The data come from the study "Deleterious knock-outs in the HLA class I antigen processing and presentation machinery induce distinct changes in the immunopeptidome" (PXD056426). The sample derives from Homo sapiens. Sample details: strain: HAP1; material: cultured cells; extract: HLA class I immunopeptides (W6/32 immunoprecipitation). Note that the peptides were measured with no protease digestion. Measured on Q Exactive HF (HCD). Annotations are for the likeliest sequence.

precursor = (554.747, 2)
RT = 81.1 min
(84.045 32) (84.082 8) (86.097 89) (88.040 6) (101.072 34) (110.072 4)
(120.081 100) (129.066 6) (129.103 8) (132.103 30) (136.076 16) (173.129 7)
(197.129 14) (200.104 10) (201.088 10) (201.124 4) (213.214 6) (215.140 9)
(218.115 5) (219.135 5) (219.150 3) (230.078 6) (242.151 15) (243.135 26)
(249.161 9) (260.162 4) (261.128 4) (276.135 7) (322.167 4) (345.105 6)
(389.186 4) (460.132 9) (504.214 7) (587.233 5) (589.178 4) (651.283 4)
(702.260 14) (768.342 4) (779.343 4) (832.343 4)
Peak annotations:
132.103 → y1
260.162 → y2
243.135 → b2
587.233 → b5
702.260 → b6
242.151 → y2-H2O
215.140 → a2
230.078 → DN internal
276.135 → FQ internal
345.105 → DND internal
460.132 → DNDD internal
84.045 → imm(E-H2O)
86.097 → imm(L/I)
88.040 → imm(D)
101.072 → imm(Q)
120.081 → imm(F)
Peptide candidates:
* IEDNDDFQL	99%
Chemical formula: C47H69N11O20 | Explained intensity: 72% | Cleavages seen: 5 of 8 | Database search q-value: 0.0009 | Source protein: Shugoshin 2 (SGO2, Q562F6) | Protein positions: 348-356 | Taxon: Homo sapiens | Observed mass: 1107.479 Da